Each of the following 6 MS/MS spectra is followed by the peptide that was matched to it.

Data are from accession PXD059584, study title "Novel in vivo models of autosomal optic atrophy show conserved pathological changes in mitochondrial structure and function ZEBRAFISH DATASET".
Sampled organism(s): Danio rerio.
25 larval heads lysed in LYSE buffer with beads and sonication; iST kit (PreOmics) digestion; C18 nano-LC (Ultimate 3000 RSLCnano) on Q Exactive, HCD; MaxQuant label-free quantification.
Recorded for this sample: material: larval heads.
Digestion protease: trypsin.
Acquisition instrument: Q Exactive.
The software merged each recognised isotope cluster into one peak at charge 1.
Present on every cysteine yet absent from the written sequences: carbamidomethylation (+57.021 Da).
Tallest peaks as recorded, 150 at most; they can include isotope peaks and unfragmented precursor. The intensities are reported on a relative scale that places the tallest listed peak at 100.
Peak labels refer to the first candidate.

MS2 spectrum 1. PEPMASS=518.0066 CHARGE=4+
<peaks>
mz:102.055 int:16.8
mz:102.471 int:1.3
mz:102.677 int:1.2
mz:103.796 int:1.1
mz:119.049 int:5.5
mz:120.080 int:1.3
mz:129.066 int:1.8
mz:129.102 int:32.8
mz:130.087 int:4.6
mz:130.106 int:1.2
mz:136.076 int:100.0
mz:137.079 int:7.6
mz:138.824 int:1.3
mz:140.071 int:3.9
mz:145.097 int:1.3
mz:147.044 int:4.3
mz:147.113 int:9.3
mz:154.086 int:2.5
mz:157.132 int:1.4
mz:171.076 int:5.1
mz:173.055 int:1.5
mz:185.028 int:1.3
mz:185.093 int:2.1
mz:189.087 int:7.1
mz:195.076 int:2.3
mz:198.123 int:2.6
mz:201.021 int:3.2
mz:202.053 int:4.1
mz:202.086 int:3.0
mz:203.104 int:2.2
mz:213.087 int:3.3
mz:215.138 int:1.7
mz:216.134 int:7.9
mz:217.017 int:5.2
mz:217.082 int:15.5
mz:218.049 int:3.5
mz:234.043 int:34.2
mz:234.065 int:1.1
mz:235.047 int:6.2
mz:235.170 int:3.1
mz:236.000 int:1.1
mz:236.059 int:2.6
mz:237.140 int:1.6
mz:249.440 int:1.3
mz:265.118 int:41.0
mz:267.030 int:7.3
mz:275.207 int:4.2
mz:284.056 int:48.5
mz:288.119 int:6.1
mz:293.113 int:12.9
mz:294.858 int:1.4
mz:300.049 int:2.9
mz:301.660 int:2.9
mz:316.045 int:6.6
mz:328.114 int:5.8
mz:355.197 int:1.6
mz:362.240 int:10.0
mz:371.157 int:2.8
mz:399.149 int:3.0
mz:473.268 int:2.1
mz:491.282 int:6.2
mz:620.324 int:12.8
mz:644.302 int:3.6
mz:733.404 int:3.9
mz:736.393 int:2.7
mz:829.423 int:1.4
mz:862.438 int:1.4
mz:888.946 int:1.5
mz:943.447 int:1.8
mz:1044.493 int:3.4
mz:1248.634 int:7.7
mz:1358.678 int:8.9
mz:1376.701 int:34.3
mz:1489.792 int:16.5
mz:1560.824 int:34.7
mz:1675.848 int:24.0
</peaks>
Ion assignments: y1+ +K 147.113 | y2+ +K 275.207 | y3+ +S 362.240 | y4+ +E 491.282 | y5+ +E 620.324 | y6+ +L 733.404 | y10+ 1248.634 | y11+ +Q 1376.701 | y12+ +I 1489.792 | y13+ +A 1560.824 | y14+ +D 1675.848 | y15++ +T 888.946 | b2+ +YE 293.113 | y1-H2O+ 129.102 | y1-NH3+ 130.087 | y4-H2O+ 473.268 | y4-H2O++ 237.140 | y5-H2O++ 301.660 | y11-H2O+ 1358.678 | y12-H2O++ 736.393 | y14-H2O++ 829.423 | a2+ 265.118 | int. TD-CO 189.087 | int. SK-H2O 198.123 | int. SK 216.134 | int. TD 217.082 | int. TDA 288.119 | imm(E) 102.055 | imm(Y) 136.076 | y1-H2O+ isotope 130.106 | imm(Y) isotope 137.079
Top candidate: YETDAIQRTEELEESKK
Estimated probability: 99%
Not ruled out: nothing close

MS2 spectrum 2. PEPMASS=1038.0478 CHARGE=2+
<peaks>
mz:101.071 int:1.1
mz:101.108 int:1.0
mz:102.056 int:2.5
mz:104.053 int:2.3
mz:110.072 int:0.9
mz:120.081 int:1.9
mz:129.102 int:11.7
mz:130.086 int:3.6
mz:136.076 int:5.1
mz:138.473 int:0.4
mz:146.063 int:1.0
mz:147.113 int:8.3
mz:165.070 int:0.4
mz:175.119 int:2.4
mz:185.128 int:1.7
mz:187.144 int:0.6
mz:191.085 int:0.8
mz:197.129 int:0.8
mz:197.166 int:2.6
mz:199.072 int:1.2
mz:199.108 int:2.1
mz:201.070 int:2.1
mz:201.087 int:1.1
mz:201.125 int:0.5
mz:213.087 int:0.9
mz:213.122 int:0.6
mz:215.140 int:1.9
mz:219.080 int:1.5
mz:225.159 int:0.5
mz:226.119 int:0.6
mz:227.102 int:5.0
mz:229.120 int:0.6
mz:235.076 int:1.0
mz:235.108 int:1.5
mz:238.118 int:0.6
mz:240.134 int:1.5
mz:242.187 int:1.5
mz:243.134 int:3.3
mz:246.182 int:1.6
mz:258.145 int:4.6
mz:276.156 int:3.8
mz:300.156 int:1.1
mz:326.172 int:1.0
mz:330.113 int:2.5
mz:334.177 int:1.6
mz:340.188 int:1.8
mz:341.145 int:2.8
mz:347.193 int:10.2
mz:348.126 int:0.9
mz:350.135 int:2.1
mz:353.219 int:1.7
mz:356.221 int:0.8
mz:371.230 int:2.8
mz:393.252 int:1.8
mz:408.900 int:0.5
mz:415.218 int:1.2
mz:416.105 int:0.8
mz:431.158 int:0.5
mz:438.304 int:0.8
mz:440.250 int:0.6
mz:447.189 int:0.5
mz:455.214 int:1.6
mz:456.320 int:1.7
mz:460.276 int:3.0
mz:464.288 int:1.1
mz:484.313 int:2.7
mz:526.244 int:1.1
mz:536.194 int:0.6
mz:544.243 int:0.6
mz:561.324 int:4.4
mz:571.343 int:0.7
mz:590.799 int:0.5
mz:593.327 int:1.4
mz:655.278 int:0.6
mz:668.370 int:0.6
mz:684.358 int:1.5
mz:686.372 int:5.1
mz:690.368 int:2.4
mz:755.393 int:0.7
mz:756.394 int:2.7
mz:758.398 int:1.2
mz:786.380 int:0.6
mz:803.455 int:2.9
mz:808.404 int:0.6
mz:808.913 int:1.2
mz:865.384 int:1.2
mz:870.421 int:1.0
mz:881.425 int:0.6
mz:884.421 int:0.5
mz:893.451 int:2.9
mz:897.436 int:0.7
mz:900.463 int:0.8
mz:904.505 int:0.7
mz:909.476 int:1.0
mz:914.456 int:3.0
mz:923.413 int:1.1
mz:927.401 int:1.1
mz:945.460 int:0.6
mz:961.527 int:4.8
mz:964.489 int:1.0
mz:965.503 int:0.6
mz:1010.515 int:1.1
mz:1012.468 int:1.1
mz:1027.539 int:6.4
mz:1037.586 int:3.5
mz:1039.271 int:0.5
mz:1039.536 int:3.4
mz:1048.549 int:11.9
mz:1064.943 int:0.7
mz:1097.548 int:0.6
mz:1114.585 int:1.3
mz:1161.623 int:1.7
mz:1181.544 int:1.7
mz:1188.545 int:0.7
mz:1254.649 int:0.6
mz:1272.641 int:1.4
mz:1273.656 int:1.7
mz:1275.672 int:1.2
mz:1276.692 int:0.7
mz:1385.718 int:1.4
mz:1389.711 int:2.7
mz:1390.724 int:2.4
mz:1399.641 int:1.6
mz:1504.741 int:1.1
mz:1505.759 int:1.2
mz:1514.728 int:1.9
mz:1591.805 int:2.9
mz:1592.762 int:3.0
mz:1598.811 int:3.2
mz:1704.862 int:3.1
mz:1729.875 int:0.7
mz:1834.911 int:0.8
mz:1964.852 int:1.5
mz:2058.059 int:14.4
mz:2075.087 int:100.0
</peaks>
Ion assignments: y1+ +K 147.113 | y2+ +E 276.156 | y3+ +A 347.193 | y4+ +L 460.276 | y5+ +T 561.324 | y6+ +E 690.368 | y7+ +L 803.455 | y8+ +T 904.505 | y9+ +G 961.527 | y10+ +S 1048.549 | y11+ +I 1161.623 | y12+ +N 1275.672 | y13+ +N 1389.711 | y14+ +D 1504.741 | y16+ +LS 1704.862 | b2+ +KL 242.187 | b3+ +E 371.230 | b4+ +L 484.313 | b5+ +S 571.343 | b6+ +D 686.372 | b8+ +NN 914.456 | b9+ +I 1027.539 | b10+ +S 1114.585 | b12+ +GT 1272.641 | b13+ +L 1385.718 | b15++ +ET 808.404 | b17++ +LA 900.463 | y1-H2O+ 129.102 | y1-NH3+ 130.086 | y2-H2O+ 258.145 | b2-NH3+ 225.159 | b3-H2O+ 353.219 | b6-H2O+ 668.370 | b8-NH3+ 897.436 | b9-NH3+ 1010.515 | b10-NH3+ 1097.548 | b12-H2O+ 1254.649 | b13-H2O++ 684.358 | b15-NH3+ 1598.811 | a1+ 101.108 | a4+ 456.320 | precursor+ 2075.087 | int. ETLA 415.218 | imm(E) 102.056 | y13+ isotope 1390.724
Top candidate: KLELSDNNISGTLETLAEK
Estimated probability: 99%
Not ruled out: nothing close

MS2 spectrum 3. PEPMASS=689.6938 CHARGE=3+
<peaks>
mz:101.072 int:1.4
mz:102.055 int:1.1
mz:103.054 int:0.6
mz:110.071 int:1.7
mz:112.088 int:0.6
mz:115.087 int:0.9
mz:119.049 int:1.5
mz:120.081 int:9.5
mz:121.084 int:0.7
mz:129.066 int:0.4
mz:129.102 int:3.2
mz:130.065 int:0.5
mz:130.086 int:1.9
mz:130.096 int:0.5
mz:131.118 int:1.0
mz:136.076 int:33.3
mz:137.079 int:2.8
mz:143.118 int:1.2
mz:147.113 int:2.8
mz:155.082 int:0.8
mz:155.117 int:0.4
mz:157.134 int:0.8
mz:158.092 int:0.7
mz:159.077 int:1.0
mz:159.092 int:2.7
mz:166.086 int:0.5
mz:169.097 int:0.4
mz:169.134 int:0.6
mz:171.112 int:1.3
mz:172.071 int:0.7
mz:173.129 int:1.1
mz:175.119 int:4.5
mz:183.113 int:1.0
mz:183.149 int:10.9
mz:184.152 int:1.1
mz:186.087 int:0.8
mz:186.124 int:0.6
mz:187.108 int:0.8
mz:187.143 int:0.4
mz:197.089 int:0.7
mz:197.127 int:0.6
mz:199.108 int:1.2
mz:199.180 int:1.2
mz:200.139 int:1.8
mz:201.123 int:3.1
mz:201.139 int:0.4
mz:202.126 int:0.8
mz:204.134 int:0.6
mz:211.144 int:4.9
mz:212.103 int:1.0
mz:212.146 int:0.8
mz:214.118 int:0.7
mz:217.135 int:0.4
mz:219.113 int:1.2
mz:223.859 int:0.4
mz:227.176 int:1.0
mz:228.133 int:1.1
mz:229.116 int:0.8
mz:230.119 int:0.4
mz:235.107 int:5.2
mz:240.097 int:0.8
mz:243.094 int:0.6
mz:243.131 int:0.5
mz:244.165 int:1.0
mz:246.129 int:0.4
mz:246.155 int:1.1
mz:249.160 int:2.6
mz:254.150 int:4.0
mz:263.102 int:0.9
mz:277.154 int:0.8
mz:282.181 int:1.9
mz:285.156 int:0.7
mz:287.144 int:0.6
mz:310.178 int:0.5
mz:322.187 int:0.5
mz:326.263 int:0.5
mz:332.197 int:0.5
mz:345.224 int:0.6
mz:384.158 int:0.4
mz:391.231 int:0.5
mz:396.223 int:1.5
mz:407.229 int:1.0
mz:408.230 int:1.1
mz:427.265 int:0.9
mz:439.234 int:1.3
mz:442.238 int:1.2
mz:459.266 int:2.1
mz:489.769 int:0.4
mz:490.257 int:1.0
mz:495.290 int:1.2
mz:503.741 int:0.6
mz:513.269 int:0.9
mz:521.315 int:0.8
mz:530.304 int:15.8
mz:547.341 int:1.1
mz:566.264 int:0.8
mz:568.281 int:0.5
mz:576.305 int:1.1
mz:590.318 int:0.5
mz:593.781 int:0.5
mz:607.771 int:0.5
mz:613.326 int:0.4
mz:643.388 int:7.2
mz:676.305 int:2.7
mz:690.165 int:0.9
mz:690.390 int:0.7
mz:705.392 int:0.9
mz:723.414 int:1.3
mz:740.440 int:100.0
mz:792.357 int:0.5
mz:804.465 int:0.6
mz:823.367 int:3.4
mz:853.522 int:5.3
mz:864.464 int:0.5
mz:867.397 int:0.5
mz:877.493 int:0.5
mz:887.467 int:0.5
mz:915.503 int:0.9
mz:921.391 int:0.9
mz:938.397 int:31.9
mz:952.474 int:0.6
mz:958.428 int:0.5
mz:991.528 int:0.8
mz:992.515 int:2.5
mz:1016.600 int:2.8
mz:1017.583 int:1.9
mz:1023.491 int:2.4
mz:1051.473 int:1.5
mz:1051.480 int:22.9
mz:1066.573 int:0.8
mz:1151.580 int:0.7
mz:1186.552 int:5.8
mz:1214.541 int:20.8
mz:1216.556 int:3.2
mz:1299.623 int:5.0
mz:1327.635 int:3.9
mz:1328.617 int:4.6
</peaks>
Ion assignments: y1+ +R 175.119 | y2+ +A 246.155 | y3+ +V 345.224 | y4+ +N 459.266 | y5+ +A 530.304 | y6+ +I 643.388 | y7+ +P 740.440 | y8+ +L 853.522 | y8++ 427.265 | b2+ +DF 263.102 | b6+ 823.367 | b7+ +D 938.397 | b8+ +I 1051.480 | b9+ +Y 1214.541 | b9++ 607.771 | b10+ +L 1327.635 | y1-NH3+ 158.092 | y4-NH3+ 442.238 | y7-NH3+ 723.414 | a2+ 235.107 | a8+ 1023.491 | a9+ 1186.552 | int. VA-CO 143.118 | int. VA 171.112 | int. LP-CO 183.149 | int. AN 186.087 | int. NV-CO 186.124 | int. DI-CO 201.123 | int. LP 211.144 | int. NV 214.118 | int. DI 229.116 | int. IY-CO 249.160 | int. IY 277.154 | int. PIA 282.181 | int. ANV 285.156 | int. PIAN 396.223 | int. PIANV 495.290 | imm(Q) 101.072 | imm(E) 102.055 | imm(R-NH3) 112.088 | imm(F) 120.081 | imm(Y) 136.076 | imm(F) isotope 121.084 | imm(Y) isotope 137.079 | int. LP-CO isotope 184.152 | int. DI-CO isotope 202.126 | int. LP isotope 212.146
Top candidate: DFFREQDIYLPIANVAR
Estimated probability: 99%
Not ruled out: nothing close

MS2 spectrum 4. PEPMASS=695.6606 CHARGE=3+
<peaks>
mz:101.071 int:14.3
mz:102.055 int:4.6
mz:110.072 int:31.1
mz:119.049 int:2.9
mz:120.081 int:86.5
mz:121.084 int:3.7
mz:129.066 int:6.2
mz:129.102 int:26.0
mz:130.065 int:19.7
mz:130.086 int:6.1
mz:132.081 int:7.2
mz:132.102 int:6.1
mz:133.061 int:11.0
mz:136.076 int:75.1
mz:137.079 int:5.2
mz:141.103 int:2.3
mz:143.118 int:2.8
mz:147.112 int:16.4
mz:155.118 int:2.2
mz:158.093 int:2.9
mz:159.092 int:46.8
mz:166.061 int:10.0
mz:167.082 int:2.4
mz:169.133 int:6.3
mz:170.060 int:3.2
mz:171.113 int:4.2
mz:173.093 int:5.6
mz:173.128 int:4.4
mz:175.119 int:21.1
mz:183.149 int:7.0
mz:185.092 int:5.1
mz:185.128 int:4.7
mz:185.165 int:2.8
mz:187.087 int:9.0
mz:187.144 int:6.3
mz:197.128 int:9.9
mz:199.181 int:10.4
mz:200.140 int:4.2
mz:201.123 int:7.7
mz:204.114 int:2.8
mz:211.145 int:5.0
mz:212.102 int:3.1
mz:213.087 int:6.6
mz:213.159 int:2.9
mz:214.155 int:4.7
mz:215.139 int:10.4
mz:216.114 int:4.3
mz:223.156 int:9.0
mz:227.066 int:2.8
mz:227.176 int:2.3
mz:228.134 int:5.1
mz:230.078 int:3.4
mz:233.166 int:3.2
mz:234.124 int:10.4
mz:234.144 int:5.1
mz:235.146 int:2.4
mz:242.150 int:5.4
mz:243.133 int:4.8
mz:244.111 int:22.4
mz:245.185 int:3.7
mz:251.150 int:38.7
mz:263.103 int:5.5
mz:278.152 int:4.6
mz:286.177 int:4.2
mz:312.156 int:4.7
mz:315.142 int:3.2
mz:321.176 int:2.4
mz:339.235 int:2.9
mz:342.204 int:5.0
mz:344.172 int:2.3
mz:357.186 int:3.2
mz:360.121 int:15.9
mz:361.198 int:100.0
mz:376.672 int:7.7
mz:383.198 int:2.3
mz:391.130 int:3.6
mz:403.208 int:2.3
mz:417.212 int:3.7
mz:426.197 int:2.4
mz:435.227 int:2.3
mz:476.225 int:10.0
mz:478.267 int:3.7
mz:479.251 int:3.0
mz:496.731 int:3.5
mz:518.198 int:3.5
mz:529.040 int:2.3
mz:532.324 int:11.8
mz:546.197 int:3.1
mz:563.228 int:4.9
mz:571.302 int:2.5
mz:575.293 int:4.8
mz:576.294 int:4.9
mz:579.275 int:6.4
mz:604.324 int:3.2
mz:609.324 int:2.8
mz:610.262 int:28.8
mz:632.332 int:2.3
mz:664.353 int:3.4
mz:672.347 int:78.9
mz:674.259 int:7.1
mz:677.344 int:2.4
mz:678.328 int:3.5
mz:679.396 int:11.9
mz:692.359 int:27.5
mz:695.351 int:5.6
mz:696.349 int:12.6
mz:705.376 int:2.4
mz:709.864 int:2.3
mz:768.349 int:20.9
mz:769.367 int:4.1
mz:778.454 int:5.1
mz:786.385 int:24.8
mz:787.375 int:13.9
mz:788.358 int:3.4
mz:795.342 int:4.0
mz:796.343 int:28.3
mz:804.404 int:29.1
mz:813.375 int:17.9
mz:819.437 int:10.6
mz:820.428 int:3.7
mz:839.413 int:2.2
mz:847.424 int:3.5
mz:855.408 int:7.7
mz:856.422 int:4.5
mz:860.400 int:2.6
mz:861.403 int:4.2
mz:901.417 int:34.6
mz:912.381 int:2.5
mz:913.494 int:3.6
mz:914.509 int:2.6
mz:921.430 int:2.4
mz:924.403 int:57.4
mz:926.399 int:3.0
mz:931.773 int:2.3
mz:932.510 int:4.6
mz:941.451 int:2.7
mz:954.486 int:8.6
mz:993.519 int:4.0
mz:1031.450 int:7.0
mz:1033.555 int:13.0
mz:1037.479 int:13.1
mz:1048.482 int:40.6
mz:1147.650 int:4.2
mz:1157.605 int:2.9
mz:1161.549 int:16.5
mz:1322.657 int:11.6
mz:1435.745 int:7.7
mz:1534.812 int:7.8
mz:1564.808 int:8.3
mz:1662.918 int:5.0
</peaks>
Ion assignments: y1+ +R 175.119 | y2+ +W 361.198 | y3+ +D 476.225 | y4+ +V 575.293 | y5+ +P 672.347 | y6+ +N 786.385 | y7+ +D 901.417 | y8+ +F 1048.482 | b2+ +LH 251.150 | b5+ +PDM(+15.99) 610.262 | b6+ +W 796.343 | b7+ +Q 924.403 | b8+ +I 1037.479 | y1-NH3+ 158.093 | y2-NH3+ 344.172 | y6-NH3+ 769.367 | y8-NH3+ 1031.450 | b7-CH4SO+ 860.400 | a2+ 223.156 | a6+ 768.349 | int. PV-CO 169.133 | int. PD-CO 185.092 | int. PV 197.128 | int. NP 212.102 | int. PD 213.087 | int. QI-CO 214.155 | int. DN 230.078 | int. QI 242.150 | int. FD 263.103 | int. PVD 312.156 | int. WQ 315.142 | int. PDM(+15.99) 360.121 | int. DNPV 426.197 | int. PDM(+15.99)WQ 674.259 | imm(Q) 101.071 | imm(H) 110.072 | imm(F) 120.081 | imm(W) 159.092 | imm(F) isotope 121.084
Top candidate: LHPDM(+15.99)WQIFDNPVDWR
Estimated probability: 99%
Not ruled out: nothing close

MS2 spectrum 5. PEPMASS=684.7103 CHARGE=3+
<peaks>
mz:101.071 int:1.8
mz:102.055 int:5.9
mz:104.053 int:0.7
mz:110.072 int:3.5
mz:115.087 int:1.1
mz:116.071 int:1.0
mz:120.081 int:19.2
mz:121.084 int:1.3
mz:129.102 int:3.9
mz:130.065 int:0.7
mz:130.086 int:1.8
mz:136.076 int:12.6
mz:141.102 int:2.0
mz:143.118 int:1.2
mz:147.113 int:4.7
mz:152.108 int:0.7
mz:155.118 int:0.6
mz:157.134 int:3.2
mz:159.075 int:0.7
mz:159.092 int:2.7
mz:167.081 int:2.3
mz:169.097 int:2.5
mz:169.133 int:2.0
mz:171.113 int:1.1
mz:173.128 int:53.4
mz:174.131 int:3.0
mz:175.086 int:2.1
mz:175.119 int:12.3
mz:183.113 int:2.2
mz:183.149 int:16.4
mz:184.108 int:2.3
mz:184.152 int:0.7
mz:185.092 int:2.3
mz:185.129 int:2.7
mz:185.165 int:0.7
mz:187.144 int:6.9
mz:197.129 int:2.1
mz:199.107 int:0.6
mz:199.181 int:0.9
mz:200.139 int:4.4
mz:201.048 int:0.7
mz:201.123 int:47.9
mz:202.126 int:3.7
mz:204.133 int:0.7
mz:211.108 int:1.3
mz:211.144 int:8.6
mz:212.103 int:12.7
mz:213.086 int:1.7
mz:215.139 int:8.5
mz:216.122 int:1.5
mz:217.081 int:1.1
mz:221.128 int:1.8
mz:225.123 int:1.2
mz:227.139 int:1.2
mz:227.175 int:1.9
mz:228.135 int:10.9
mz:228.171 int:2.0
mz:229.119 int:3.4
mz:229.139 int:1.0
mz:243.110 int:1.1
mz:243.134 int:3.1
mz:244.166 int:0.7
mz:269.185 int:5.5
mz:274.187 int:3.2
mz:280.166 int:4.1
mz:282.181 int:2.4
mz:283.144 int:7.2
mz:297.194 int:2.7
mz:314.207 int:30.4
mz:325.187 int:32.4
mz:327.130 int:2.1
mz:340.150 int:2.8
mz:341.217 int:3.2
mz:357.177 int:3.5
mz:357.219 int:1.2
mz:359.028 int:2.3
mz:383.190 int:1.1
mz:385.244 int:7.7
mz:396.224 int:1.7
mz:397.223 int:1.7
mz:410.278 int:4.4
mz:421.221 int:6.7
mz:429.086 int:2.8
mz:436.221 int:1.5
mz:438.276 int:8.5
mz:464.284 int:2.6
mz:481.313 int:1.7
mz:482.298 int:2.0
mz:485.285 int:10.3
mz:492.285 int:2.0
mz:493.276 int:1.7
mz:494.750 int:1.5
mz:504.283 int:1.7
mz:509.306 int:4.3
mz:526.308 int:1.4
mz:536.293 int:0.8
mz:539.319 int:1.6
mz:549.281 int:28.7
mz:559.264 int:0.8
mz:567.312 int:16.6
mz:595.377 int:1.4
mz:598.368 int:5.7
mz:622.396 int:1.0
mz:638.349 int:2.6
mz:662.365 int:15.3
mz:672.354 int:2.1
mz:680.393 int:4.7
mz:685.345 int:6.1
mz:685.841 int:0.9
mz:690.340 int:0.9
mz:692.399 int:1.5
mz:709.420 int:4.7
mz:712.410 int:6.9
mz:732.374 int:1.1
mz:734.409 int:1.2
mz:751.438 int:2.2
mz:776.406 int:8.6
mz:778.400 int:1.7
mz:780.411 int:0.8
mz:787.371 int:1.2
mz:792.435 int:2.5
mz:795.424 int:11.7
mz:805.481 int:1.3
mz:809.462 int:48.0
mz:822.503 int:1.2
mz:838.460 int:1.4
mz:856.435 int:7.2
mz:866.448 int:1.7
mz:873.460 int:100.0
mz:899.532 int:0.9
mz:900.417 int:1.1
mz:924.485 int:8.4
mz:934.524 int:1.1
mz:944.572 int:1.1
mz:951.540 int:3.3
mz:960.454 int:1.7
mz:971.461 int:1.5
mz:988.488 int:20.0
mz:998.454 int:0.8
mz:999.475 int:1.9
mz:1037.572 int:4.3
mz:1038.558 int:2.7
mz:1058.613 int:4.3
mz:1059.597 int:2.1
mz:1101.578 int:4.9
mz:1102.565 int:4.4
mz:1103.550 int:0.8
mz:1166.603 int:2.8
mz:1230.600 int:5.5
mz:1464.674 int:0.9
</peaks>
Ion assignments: y1+ +R 175.119 | y2+ +V 274.187 | y3+ +M(+15.99) 421.221 | y4+ +Q 549.281 | y5+ +I 662.365 | y6+ +N 776.406 | y7+ +P 873.460 | y8+ +D 988.488 | y8++ 494.750 | y9+ +I 1101.578 | y11++ +LE 672.354 | b2+ +SL 201.123 | b3+ +L 314.207 | b4+ +A 385.244 | b5+ +P 482.298 | b6+ +L 595.377 | b7+ +N 709.420 | b8+ +L 822.503 | y4-CH4SO+ 485.285 | y5-CH4SO+ 598.368 | y6-CH4SO+ 712.410 | y7-CH4SO+ 809.462 | y7-NH3+ 856.435 | y8-CH4SO+ 924.485 | y8-NH3+ 971.461 | y9-CH4SO+ 1037.572 | b2-H2O+ 183.113 | b5-H2O+ 464.284 | b7-NH3+ 692.399 | b8-NH3+ 805.481 | b9-NH3+ 934.524 | a2+ 173.128 | int. AP-CO 141.102 | int. LA-CO 157.134 | int. AP 169.097 | int. PL-CO 183.149 | int. PN-CO 184.108 | int. DP-CO 185.092 | int. LA 185.129 | int. LL-CO 199.181 | int. LN-CO 200.139 | int. PL 211.144 | int. PN 212.103 | int. DP 213.086 | int. LE-CO 215.139 | int. LE-H2O 225.123 | int. LL 227.175 | int. LN 228.135 | int. ID 229.119 | int. LE 243.134 | int. LAP 282.181 | int. PLN 325.187 | int. DPN 327.130 | int. LNL 341.217 | int. NLE 357.177 | int. APLN 396.224 | int. PLNLE 567.312 | int. PLNLEI 680.393 | imm(Q) 101.071 | imm(E) 102.055 | imm(M) 104.053 | a2+ isotope 174.131 | int. PL-CO isotope 184.152 | b2+ isotope 202.126 | int. LN isotope 229.139
Top candidate: SLLAPLNLEIDPNIQM(+15.99)VR
Estimated probability: 99%
Not ruled out: nothing close

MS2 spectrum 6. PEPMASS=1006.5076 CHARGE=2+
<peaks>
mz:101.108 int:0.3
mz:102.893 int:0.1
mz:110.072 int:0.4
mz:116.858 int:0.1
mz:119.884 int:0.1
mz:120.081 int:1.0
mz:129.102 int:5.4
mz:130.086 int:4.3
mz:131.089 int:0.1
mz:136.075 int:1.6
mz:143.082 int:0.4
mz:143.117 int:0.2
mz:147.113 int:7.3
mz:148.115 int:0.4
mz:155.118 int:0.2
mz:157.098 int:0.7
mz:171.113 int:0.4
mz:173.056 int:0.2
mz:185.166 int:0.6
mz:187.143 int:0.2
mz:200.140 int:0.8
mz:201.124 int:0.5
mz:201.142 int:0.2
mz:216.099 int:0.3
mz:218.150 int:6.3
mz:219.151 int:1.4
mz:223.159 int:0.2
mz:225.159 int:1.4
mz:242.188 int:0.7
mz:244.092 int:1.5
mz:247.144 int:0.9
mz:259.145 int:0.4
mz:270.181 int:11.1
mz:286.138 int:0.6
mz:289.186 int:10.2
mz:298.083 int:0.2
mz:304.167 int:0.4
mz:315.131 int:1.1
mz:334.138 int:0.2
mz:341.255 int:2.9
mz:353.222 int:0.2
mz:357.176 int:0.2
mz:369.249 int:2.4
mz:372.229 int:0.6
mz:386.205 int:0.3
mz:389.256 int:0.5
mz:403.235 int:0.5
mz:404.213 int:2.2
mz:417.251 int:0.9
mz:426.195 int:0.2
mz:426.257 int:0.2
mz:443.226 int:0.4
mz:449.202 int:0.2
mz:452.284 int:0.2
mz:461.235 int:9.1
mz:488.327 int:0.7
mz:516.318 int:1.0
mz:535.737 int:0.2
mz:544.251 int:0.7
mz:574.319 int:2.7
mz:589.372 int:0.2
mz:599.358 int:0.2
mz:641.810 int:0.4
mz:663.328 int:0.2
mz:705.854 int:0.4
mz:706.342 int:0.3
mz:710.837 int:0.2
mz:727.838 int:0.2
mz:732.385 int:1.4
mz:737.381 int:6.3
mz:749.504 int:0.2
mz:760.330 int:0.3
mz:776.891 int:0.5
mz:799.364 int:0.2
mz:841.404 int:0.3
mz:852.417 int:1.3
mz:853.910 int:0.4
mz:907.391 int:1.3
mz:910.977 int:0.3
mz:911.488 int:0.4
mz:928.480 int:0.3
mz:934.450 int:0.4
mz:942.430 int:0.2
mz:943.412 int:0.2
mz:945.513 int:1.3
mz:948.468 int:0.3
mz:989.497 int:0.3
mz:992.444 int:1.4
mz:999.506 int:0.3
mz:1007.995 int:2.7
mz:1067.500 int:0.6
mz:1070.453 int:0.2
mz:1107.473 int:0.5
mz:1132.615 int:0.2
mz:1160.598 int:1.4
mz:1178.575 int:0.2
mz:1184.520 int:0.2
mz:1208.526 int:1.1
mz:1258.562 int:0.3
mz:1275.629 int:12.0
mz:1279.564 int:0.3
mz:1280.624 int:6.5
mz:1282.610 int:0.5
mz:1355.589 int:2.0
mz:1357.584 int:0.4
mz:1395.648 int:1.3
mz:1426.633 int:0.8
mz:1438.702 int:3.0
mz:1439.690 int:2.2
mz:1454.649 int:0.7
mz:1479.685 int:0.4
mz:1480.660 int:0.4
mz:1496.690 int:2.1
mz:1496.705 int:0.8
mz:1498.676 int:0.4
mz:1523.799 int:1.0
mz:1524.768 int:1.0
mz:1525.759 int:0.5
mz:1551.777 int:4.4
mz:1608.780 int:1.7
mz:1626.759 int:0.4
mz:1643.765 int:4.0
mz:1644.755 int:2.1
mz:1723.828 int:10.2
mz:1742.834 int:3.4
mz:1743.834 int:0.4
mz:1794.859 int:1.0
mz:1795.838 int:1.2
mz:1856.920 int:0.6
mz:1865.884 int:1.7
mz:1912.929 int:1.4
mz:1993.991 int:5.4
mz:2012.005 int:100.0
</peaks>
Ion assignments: y1+ +K 147.113 | y2+ +A 218.150 | y3+ +A 289.186 | y4+ +D 404.213 | y5+ +G 461.235 | y6+ +I 574.319 | y7+ +Y 737.381 | y10+ +SQD 1067.500 | y12+ +GR 1280.624 | y13+ +D 1395.648 | y14+ +T 1496.690 | y15+ +F 1643.765 | y16+ +V 1742.834 | y18+ +GI 1912.929 | b2+ +VG 157.098 | b3+ +I 270.181 | b4+ +V 369.249 | b5+ +F 516.318 | b7+ +TD 732.385 | b9+ +GR 945.513 | b11+ +SQ 1160.598 | b12+ +D 1275.629 | b13+ +Y 1438.702 | b14+ +I 1551.777 | b16+ +GD 1723.828 | b17+ +A 1794.859 | b18+ +A 1865.884 | y1-NH3+ 130.086 | y2-H2O+ 200.140 | y2-NH3+ 201.124 | y4-H2O+ 386.205 | y5-H2O+ 443.226 | b6-H2O+ 599.358 | b9-NH3+ 928.480 | b16-NH3++ 853.910 | a2+ 129.102 | a3+ 242.188 | a4+ 341.255 | a11+ 1132.615 | precursor+ 2012.005 | int. AA 143.082 | int. GI-CO 143.117 | int. GI 171.113 | int. DG 173.056 | int. SQ 216.099 | int. VF-CO 219.151 | int. QD 244.092 | int. VF 247.144 | int. IGD 286.138 | int. GDAA 315.131 | int. IGDA 357.176 | int. GIVF 417.251 | int. DYIG 449.202 | imm(K) 101.108 | imm(F) 120.081 | imm(Y) 136.075 | y1-NH3+ isotope 131.089 | y1+ isotope 148.115 | y2-H2O+ isotope 201.142 | y15+ isotope 1644.755 | y16+ isotope 1743.834
Top candidate: VGIVFTDGRSQDYIGDAAK
Estimated probability: 99%
Not ruled out: nothing close